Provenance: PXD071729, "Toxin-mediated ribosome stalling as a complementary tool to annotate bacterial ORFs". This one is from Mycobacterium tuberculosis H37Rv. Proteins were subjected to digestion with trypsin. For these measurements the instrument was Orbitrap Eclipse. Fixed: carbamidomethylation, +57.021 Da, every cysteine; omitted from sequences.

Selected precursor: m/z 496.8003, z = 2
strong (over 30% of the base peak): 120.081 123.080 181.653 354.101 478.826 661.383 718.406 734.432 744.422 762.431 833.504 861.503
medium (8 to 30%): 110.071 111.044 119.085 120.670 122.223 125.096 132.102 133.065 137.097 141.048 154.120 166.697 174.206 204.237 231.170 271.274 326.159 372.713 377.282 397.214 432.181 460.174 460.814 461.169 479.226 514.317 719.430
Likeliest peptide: FRPLFTVL - 99%
Formula: C50H77N11O10
Error: +0.6 ppm
Intensity explained: 48%
Cleavages seen: 4 of 7
Measured neutral mass: 991.586 Da
Order not shown by the fragments: F1-L4
Fragment annotation:
mz,ion
744.422,b6-H2O+
762.431,b6+
833.504,a7+
734.432,a6+
120.081,F immonium
661.383,b5+
861.503,b7+
231.170,y2+
372.713,b6-H2O++
132.102,y1+
514.317,b4+